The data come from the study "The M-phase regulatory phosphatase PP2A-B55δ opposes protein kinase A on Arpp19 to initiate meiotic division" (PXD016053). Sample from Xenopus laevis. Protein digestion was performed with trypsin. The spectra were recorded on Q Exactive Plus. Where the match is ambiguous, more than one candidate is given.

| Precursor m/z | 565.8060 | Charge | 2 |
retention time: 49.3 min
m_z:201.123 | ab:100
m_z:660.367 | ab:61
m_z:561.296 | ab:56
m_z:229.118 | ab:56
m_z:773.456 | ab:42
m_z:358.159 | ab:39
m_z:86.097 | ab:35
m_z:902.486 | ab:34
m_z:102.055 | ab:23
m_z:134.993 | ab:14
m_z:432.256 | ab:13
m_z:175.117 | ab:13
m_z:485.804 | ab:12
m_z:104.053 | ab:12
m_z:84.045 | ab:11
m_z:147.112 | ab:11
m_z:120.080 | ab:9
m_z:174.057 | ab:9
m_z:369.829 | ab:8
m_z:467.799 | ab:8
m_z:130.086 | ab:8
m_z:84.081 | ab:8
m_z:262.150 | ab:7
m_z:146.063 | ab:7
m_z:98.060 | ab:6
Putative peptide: DLELVEAVSR (confidence 0.99)
Mods: none
Monoisotopic mass: 1129.5979 Da
Precursor mass error: -0.4 ppm
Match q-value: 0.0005
Order taken from the database: D1-L2, A7-V8
Assignments:
* 175.117 = y1
* 262.150 = y2
* 432.256 = y4
* 561.296 = y5
* 660.367 = y6
* 773.456 = y7
* 902.486 = y8
* 229.118 = b2
* 358.159 = b3
* 201.123 = a2
* 84.045 = imm. E-H2O
* 86.097 = imm. L/I
* 102.055 = imm. E